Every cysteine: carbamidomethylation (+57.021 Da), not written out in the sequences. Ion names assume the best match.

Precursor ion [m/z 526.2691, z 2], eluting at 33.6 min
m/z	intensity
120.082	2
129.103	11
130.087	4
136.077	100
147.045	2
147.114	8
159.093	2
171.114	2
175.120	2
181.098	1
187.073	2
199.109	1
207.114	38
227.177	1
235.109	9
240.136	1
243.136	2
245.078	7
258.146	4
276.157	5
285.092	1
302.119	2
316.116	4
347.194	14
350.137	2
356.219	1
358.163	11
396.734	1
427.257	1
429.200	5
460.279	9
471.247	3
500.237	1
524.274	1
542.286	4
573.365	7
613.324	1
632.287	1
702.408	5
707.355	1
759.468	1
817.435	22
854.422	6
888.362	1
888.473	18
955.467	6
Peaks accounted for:
129.103: y1-H2O
130.087: y1-NH3
136.077: imm. Y
147.114: y1
187.073: int. AD
207.114: a2
227.177: int. LL
235.109: b2
243.136: int. EL
245.078: int. DE
258.146: y2-H2O
276.157: y2
316.116: int. ADE
347.194: y3
350.137: b3
356.219: int. ELL
358.163: int. DEL
427.257: int. ELLA
429.200: int. ADEL
460.279: y4
471.247: int. DELL
573.365: y5
702.408: y6
817.435: y7
888.473: y8
Candidate sequences:
#1 YADELLAEK - 99%
Formula: C47H74N10O17 | Precursor error: +0.3 ppm | Explained intensity: 88% | Bonds covered: 8 of 8 | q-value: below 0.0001 | Protein match: Liprin-alpha-1 isoform X1 (LOC113500255, A0A7E5W8E7) | Protein positions: 484-492 | Neutral mass: 1050.524 Da | Residues the ladder does not order: none

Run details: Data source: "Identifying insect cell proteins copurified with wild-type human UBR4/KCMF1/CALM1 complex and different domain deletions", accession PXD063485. The sample was taken from Trichoplusia ni. Sample conditions: strain: High Five cells; material: purified recombinant human UBR4/KCMF1/CALM1 complex with copurified insect proteins; extract: HisTrap affinity and size-exclusion purification. Proteins were proteolysed with trypsin. Note that the data were acquired on Orbitrap Exploris 480 with HCD fragmentation.